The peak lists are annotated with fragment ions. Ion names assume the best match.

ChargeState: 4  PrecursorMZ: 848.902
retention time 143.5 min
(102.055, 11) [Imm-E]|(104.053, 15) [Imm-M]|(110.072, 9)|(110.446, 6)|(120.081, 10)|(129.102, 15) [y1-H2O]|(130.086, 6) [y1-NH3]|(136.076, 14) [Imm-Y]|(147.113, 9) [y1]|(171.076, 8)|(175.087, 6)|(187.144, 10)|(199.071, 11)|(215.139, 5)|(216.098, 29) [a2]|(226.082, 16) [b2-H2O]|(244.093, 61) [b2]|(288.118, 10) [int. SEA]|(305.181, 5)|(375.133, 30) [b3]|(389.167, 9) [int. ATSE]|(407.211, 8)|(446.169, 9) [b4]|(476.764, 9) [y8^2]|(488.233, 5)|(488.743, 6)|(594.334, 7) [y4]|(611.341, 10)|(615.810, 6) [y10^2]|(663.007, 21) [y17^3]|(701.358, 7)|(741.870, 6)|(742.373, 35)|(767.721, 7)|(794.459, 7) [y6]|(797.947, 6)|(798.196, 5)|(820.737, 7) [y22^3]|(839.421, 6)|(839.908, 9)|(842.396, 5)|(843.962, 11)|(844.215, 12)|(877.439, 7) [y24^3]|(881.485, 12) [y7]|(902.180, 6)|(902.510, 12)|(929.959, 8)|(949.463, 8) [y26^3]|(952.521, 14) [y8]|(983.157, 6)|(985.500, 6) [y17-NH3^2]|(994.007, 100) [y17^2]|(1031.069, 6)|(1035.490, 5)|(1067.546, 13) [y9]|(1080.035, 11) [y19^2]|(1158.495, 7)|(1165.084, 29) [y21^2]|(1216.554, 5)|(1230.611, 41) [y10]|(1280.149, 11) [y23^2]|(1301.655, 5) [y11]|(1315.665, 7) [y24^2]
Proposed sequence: NEMATSEAVMGLGDPRSTMLAYDASSIQYRK
How sure: high, 99%
PTMs: none
Formula: C142H230N40O50S3
Matched intensity: 68%
Backbone bonds with an ion: 18 of 30
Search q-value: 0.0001
Taxon: Homo sapiens
Measured neutral mass: 3391.579 Da

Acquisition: The sample under study is from Homo sapiens. Experimental condition: material: brain; extract: sarkosyl-insoluble fraction; method: label-free LC-MS/MS, Q Exactive Plus. Digestion enzyme: trypsin. Tandem mass spectra were obtained by HCD.